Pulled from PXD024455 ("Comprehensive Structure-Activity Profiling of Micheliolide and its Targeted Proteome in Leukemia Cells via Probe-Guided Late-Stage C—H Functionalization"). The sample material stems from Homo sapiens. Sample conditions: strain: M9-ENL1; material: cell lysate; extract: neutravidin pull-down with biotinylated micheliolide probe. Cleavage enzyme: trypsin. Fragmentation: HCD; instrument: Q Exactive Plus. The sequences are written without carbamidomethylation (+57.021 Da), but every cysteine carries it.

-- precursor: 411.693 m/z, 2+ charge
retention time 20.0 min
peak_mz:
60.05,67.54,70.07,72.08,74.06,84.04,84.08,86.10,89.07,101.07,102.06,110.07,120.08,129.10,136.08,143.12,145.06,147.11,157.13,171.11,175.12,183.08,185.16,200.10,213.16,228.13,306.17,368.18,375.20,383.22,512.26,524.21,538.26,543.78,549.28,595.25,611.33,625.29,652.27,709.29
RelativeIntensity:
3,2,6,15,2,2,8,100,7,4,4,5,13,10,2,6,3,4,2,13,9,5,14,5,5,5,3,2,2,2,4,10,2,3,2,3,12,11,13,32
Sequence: LGGAGM[Dioxidation]ER (fairly confident, 90%)
Chemical formula: C31H55N11O13S
Intensity explained: 56%
Bonds covered: 5 of 7
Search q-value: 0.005
Species: Homo sapiens
Measured neutral mass: 821.371 Da
What each peak is:
175.12 → y1
524.21 → y4
595.25 → y5
652.27 → y6
709.29 → y7
171.11 → b2
228.13 → b3
143.12 → a2
84.04 → Imm-E-H2O
86.10 → Imm-L/I
102.06 → Imm-E